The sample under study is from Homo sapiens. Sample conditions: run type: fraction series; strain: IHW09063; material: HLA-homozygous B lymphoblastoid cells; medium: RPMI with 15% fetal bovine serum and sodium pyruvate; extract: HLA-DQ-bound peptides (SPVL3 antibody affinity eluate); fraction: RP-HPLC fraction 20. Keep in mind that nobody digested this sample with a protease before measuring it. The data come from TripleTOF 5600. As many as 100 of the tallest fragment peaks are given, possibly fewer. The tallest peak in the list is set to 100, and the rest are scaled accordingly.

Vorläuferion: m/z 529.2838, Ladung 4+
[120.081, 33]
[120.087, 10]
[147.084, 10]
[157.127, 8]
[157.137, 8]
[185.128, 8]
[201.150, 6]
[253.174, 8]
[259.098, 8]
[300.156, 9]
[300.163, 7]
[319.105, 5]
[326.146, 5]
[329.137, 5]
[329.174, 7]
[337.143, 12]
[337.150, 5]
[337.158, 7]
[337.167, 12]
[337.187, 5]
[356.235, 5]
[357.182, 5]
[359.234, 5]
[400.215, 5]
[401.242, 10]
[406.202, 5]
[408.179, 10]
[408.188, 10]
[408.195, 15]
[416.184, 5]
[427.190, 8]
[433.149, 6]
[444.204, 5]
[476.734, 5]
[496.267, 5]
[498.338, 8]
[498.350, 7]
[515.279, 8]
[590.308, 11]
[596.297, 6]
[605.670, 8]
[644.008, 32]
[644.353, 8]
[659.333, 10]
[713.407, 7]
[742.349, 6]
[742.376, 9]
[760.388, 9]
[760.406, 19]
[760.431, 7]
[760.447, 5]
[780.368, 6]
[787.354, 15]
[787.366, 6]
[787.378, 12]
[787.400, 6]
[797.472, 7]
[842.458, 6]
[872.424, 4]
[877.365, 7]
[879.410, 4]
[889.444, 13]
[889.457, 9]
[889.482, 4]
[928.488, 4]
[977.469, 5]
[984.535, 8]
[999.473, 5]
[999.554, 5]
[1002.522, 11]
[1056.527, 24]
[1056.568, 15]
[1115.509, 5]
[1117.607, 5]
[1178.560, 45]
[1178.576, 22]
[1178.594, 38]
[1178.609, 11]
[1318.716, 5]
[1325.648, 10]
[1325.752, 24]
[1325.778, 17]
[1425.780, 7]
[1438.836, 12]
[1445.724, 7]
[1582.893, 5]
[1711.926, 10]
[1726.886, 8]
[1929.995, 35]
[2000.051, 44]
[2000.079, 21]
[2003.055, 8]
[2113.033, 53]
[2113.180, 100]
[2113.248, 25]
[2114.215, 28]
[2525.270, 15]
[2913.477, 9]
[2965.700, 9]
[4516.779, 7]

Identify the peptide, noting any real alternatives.
LADLQKQVTDLEAEREQK (99%)

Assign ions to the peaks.
1929.995 is y16, 644.008 is y16+++, 889.444 is y7, 1002.522 is y8, 659.333 is y11++, 760.388 is y6, 300.156 is b3, 742.376 is y6-H2O, 644.353 is y16+++ M+1, 605.670 is y15+++, 157.137 is a2, 984.535 is b17++, 185.128 is b2, 1445.724 is y12, 1425.780 is b13, 797.472 is b7, 713.407 is b13++, 842.458 is y14-H2O++, 787.400 is y13++, 872.424 is y7-NH3

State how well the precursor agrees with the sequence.
Calc. m/z 529.2827, error +2.2 ppm.

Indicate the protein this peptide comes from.
TNFAIP3-interacting protein 1 (TNIP1, Q15025), residues 342 to 359.

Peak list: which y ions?
y6, y7, y8, y11, y12, y13, y15 and y16.

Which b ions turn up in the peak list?
b2, b3, b7, b13 and b17.